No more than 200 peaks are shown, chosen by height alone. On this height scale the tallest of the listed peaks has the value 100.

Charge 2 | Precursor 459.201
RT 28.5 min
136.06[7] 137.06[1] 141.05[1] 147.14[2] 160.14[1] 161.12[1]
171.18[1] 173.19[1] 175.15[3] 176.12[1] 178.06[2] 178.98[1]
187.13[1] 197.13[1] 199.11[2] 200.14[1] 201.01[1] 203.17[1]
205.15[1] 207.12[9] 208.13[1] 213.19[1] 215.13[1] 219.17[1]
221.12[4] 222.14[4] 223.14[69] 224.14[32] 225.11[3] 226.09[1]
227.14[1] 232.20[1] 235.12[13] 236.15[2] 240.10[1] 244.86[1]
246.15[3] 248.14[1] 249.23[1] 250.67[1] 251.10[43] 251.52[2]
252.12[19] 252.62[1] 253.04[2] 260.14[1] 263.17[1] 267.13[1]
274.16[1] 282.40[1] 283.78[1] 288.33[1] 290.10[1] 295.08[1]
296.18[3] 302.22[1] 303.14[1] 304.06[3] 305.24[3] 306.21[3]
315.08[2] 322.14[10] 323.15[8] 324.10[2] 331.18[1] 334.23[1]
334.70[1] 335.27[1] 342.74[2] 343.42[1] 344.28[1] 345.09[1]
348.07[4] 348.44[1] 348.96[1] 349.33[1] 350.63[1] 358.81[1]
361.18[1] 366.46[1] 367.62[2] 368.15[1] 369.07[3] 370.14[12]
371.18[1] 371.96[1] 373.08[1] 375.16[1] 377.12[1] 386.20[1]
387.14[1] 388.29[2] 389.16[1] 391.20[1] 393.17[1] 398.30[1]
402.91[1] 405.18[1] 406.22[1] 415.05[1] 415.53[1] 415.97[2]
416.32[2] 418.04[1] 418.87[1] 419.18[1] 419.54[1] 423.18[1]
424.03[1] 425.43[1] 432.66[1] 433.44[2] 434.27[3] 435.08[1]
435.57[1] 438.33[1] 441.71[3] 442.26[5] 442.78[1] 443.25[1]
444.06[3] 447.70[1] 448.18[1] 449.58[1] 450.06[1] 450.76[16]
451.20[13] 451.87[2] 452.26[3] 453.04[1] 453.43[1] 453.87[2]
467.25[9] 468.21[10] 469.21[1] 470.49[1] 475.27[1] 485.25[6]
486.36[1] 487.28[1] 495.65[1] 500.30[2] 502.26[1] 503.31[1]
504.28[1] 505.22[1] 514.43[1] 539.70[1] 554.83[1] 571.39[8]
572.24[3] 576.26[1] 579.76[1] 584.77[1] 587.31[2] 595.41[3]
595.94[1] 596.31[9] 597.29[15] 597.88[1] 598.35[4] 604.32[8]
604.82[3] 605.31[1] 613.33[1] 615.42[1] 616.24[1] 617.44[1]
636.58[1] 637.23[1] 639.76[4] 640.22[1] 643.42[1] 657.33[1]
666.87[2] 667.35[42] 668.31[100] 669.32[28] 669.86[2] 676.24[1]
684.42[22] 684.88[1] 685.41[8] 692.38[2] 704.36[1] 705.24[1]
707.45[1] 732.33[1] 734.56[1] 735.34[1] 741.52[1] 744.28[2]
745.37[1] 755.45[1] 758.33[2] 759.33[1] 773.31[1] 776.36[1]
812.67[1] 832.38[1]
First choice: SYAEYER (confidence 99%)
Modifications: none; Molecular formula: C40H56N10O15; Calculated mass: 916.3927 Da; Share of listed intensity explained: 28%; Cleavages seen: 4 of 6; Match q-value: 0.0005; Neutral mass: 916.387 Da; Order not fixed by the main ion series: S1-Y2, Y5-E6
Fragment annotation: 136.06 imm. Y; 175.15 y1; 223.14 a2; 251.10 b2; 322.14 b3; 451.20 b4; 467.25 y3; 596.31 y4; 667.35 y5

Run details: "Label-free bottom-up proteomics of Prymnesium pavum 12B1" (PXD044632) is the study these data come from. The analysed material came from Prymnesium parvum. Cleaved with trypsin. Fragmentation by CID; spectra measured on Orbitrap Fusion. Fragment masses are of low resolution, good to about 0.5 m/z.